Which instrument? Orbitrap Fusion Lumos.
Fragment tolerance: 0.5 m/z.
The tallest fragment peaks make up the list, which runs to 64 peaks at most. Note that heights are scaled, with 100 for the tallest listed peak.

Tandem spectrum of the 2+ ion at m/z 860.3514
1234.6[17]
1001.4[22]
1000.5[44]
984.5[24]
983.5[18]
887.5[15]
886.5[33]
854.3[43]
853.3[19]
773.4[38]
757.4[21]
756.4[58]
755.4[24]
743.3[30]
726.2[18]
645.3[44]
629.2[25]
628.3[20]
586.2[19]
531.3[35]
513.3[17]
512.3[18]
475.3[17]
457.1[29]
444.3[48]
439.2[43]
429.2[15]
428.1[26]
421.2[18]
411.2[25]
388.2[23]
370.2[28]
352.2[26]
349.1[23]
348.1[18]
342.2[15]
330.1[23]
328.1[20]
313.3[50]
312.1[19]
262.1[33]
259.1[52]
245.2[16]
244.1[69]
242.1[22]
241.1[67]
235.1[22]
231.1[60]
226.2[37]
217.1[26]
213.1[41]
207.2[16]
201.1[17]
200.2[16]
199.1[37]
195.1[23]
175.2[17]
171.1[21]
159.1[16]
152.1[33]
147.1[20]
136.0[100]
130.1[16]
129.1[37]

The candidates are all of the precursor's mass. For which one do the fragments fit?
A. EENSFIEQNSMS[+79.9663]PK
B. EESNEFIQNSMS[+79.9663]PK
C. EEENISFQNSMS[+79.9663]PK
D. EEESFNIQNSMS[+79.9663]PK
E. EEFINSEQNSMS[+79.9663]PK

EEESFNIQNSMS[+79.9663]PK (D). The matched b and y ions number 7 for A, 7 for B, 7 for C, 9 for D and 7 for E.

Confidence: 0.99
Fragment annotation: 147.1 [y(1)+], 244.1 [y(2)+], 411.2 [y(3)+], 629.2 [y(5)+], 743.3 [y(6)+], 984.5 [y(8)+], 259.1 [b(2)+], 388.2 [b(3)+], 475.3 [b(4)+], 129.1 [y(1)-H2O+], 226.2 [y(2)-H2O+], 313.3 [y(3)-H3PO4+], 444.3 [y(4)-H3PO4+], 531.3 [y(5)-H3PO4+], 645.3 [y(6)-H3PO4+], 726.2 [y(6)-NH3+], 773.4 [y(7)-H3PO4+], 853.3 [y(7)-H2O+], 886.5 [y(8)-H3PO4+], 1000.5 [y(9)-H3PO4+], 1234.6 [y(11)-H3PO4+], 241.1 [b(2)-H2O+], 370.2 [b(3)-H2O+], 457.1 [b(4)-H2O+], 231.1 [a(2)+], 887.5 [y(8)-H3PO4+ isotope], 1001.4 [y(9)-H3PO4+ isotope]